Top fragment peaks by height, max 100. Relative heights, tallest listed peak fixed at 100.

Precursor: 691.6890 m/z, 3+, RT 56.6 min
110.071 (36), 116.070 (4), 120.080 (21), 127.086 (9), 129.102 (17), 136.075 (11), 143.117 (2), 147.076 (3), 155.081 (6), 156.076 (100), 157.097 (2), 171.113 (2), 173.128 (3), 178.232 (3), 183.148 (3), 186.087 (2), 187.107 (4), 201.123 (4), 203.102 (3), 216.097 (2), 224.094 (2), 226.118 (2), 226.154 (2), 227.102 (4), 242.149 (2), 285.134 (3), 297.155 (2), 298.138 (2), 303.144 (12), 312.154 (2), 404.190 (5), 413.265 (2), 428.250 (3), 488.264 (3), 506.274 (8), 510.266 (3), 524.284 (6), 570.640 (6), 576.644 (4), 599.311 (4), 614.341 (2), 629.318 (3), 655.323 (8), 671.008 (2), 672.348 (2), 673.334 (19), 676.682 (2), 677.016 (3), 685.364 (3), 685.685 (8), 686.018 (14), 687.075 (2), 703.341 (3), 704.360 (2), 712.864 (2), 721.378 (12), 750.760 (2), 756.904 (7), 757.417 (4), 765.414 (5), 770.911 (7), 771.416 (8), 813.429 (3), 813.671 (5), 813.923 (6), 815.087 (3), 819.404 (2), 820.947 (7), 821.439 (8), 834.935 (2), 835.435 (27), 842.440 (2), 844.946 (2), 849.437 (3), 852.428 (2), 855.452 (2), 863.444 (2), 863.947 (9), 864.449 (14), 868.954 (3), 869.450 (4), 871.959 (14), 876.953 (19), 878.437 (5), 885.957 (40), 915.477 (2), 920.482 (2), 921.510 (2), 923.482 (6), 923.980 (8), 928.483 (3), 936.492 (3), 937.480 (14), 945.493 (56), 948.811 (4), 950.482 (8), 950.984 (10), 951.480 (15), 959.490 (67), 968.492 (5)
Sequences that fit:
1. GPPTERTRSFQLAVETFH (confidence 90%)
Mods: none | Precursor error: +0.6 ppm | Cleavages seen: 8 of 17 | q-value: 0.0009 | Protein match: Nidogen-1 (NID1, P14543) | Position in protein: 344-361 | Order taken from the database: G1-P2, P3-Q11
Explained peaks: H immonium 110.071, F immonium 120.080, a(2) 127.086, int AV-CO 143.117, b(2) 155.081, y(1) 156.076, int AV 171.113, int QL 242.149, y(2)-H2O 285.134, y(2) 303.144, y(3) 404.190, b(11) 2+ 629.318, p-H2O 3+ 685.685, p-H2O 3+ iso1 686.018, y(6) 703.341, b(13)-NH3 2+ 712.864, b(13) 2+ 721.378, b(14) 2+ 770.911, b(14) 2+ iso1 771.416, b(15) 2+ 835.435, y(14)-NH3 2+ 852.428, b(16)-H2O 2+ 876.953, b(8)-NH3 878.437, b(16) 2+ 885.957, b(17)-H2O 2+ 950.482, b(17)-NH3 2+ 950.984, y(16)-NH3 2+ 951.480, b(17) 2+ 959.490

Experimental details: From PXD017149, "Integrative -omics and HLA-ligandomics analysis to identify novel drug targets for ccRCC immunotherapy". Sample from Homo sapiens. The analysis was done without digesting the sample with a protease. Precursors were fragmented using HCD; instrument: LTQ Orbitrap.